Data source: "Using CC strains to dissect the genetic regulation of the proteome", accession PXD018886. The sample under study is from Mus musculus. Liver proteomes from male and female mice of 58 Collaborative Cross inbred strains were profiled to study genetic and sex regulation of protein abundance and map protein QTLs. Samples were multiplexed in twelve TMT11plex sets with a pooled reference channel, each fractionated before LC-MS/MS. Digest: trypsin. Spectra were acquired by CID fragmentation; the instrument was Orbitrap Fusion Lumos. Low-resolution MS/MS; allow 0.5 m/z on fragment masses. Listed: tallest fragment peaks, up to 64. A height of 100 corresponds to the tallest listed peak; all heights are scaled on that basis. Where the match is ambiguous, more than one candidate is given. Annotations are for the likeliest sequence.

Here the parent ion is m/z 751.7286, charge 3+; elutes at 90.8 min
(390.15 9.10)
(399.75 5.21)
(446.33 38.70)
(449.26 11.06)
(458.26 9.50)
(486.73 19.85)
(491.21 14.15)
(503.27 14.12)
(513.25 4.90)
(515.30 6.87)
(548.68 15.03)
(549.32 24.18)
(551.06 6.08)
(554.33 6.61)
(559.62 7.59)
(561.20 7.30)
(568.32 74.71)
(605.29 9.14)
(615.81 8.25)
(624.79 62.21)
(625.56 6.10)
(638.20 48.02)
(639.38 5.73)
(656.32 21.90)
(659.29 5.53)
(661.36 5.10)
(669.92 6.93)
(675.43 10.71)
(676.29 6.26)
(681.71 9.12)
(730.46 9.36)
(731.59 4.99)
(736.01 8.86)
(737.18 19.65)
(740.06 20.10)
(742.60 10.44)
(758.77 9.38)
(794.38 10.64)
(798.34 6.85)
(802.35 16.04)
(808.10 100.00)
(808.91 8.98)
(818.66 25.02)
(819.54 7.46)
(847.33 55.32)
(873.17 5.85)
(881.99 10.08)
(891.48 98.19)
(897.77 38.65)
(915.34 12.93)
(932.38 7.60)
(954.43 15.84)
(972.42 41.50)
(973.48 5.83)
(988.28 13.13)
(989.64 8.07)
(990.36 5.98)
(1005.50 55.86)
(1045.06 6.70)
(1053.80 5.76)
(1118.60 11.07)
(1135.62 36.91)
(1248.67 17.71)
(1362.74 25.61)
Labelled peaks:
| m/z | ion |
|---|---|
| 808.10 | b14^2 |
| 891.48 | y8 |
| 568.32 | b9^2 |
| 624.79 | b10^2 |
| 1005.50 | y9 |
| 638.20 | y5 |
| 972.42 | b8 |
| 446.33 | y8^2 |
| 1135.62 | b9 |
| 1362.74 | b11 |
| 737.18 | y6 |
| 1248.67 | b10 |
| 802.35 | b6 |
| 954.43 | b8-H2O |
| 491.21 | y4 |
| 503.27 | y9^2 |
| 915.34 | b7 |
| 1118.60 | y10 |
| 794.38 | y7 |
| 881.99 | b15^2 |
| 758.77 | b13^2 |
| 730.46 | b12^2 |
| 681.71 | b11^2 |
| 390.15 | y3 |
| 615.81 | b10-H2O^2 |
| 932.38 | b16^2 |
| 669.92 | y12^2 |
| 515.30 | b3 |
| 973.48 | b8 iso1 |
| 639.38 | y5 iso1 |
Best hit: (tmt)-DGLTGELGYLNPGVFTQSR - 0.99
Formula: C97[13C]4H158N25[15N]O32 | Bonds covered: 12 of 18 | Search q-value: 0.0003 | Source protein: Vitamin K-dependent gamma-carboxylase (Ggcx, Q9QYC7) | Observed mass: 2252.164 Da | Order not fixed by the main ion series: D1-L3, T4-E6, Q17-R19